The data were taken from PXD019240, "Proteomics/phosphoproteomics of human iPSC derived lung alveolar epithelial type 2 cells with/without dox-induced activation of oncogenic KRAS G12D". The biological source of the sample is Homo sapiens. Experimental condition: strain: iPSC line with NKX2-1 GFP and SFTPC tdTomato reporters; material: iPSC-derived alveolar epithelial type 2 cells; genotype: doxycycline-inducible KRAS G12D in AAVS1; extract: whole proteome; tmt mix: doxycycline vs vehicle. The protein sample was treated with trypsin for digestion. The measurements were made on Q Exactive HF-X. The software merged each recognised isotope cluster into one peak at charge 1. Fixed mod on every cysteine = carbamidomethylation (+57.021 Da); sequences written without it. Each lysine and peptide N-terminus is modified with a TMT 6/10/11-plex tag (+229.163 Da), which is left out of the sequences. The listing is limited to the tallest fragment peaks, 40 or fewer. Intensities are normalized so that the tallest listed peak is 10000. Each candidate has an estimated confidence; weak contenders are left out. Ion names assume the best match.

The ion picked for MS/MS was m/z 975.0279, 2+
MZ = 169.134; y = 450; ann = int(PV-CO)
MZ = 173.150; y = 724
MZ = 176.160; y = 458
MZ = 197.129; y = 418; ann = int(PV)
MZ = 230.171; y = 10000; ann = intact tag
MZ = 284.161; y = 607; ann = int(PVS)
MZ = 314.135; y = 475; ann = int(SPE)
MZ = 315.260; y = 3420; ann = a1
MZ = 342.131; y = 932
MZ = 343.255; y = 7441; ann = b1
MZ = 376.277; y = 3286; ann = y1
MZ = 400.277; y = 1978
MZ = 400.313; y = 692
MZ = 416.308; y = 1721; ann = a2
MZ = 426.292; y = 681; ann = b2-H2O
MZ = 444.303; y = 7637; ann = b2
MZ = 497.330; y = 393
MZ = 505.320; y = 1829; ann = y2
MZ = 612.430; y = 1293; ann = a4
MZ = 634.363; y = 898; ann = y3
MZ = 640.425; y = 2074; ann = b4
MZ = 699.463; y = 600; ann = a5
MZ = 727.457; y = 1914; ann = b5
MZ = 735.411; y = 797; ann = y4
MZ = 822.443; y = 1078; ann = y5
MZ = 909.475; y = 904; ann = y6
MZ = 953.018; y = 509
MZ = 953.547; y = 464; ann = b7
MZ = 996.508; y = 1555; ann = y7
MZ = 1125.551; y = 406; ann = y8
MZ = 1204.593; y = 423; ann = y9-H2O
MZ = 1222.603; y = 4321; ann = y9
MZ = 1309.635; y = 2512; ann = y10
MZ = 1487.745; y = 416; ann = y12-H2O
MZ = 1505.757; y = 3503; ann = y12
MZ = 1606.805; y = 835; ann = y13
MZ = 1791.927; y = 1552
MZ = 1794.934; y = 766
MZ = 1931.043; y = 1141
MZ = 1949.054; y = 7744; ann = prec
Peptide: LTPVSPESSSTEEK
Confidence: 99%
Lower-ranked matches: nothing close
Molecular formula: C78[13C]8H143N17[15N]2O31
Calculated monoisotopic mass: 1948.0406 Da
Explained intensity: 88%
Bond coverage: 12 of 13
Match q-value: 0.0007
Protein: Sequestosome-1 (SQSTM1, Q13501)
Protein positions: 268-281
Protein's organism: Homo sapiens
Stretches of unproven order: P3-V4